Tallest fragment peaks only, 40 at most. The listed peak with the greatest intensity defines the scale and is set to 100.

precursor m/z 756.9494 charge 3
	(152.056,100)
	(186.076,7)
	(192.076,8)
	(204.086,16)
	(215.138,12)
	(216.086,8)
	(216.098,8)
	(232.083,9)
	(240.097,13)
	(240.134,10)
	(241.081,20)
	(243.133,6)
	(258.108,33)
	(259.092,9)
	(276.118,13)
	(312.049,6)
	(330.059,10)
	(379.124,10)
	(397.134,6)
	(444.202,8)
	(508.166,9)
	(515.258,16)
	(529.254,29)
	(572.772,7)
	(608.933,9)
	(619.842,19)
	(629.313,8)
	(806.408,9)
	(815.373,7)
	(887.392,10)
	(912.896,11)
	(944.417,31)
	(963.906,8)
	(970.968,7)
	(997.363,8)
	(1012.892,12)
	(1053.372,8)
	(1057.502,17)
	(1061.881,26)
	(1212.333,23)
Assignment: LEKEEEEGISQES[Phospho]S[Phospho]EEEQ
ID confidence: 65%
Other contenders: LEKEEEEGIS[Phospho]QESS[Phospho]EEEQ (prob. 10%); LEKEEEEGIS[Phospho]QES[Phospho]SEEEQ (prob. 10%)
Neutral mass: 2267.826 Da
Assigned peaks (first sequence):
  215.138 a2
  216.098 int. SQ
  243.133 b2
  258.108 y2-H2O
  259.092 y2-NH3
  276.118 y2
  444.202 b7 2+
  529.254 b9 2+
  572.772 b10 2+
  629.313 b5
  887.392 b7
  944.417 b8
  997.363 b16 2+
  1012.892 b17-H3PO4 2+
  1053.372 b17-NH3 2+
  1057.502 b9
  1061.881 b17 2+
  1212.333 y9

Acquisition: Proteins were subjected to digestion with trypsin. Fragmentation type: HCD.